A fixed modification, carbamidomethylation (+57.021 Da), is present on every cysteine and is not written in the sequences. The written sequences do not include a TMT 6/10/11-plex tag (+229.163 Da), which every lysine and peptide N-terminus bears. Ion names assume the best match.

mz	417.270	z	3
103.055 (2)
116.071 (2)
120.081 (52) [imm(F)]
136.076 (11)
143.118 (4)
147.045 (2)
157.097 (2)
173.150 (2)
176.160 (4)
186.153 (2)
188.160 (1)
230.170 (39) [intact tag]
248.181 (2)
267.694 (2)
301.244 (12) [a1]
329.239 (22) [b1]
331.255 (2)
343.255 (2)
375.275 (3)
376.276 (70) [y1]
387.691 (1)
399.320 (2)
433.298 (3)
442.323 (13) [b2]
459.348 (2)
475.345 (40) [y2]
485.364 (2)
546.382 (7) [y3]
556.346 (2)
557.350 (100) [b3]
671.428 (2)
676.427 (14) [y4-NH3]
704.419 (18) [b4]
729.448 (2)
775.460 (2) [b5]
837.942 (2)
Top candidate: VIDFAVK
Match probability: 99%
Modifications: only the fixed ones
Chemical formula: C54[13C]8H102N10[15N]2O14
Matched intensity: 87%
Bond coverage: 6 of 6
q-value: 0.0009
Order not fixed by the main ion series: none

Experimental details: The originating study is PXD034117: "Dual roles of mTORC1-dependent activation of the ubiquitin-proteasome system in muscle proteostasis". The sample was obtained from Mus musculus. The digestion used trypsin. What were the spectra measured on? Q Exactive HF.